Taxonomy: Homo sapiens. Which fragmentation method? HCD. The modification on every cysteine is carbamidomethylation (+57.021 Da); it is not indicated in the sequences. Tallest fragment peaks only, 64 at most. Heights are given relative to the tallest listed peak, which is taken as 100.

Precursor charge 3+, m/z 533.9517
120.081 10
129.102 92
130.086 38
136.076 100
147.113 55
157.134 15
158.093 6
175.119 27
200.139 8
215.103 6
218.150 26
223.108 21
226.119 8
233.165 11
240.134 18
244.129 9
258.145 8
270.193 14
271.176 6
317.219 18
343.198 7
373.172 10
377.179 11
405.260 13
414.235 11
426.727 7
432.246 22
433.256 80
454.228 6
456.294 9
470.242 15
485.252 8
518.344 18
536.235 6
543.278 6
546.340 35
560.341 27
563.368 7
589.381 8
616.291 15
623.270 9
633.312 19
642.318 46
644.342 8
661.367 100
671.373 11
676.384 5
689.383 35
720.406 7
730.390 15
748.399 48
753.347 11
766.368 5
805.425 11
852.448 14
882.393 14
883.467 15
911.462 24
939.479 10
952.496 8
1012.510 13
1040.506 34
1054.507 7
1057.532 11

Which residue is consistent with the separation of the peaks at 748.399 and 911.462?
Gap: 163.063 | Match: tyrosine (Y) | Residue mass: 163.063

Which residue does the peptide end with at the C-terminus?
The residue is lysine (K).

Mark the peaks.
y1 +K: 147.11
y2 +A: 218.15
y3 +V: 317.22
y4 +D: 432.25
y5 +K: 560.34
y6 +E: 689.38
y7 +Y: 852.45
y7^2+: 426.73
y8 +S: 939.48
y8^2+: 470.24
y9 +D: 1054.51
b2 +RL: 270.19
b3 +Y: 433.26
b4 +I: 546.34
b5 +D: 661.37
b6 +S: 748.40
b7 +Y: 911.46
b8 +E: 1040.51
b10^2+ +KD: 642.32
y1-18: 129.10
y1-17: 130.09
y2-18: 200.14
y4-18: 414.24
y6-18: 671.37
b5-17: 644.34
b6-18: 730.39
b10-18^2+: 633.31
a3: 405.26
a4: 518.34
a6: 720.41
a7: 883.47
a8: 1012.51
int(DV): 215.10
int(EK-18): 240.13
int(KD): 244.13
int(EK): 258.15
int(KDV): 343.20
int(EKD): 373.17
int(YEKD): 536.24
immonium Y: 136.08

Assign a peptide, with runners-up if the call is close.
- RLYIDSYEKDVAK: confident, 99%

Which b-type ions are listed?
b2, b3, b4, b5, b6, b7, b8 and b10.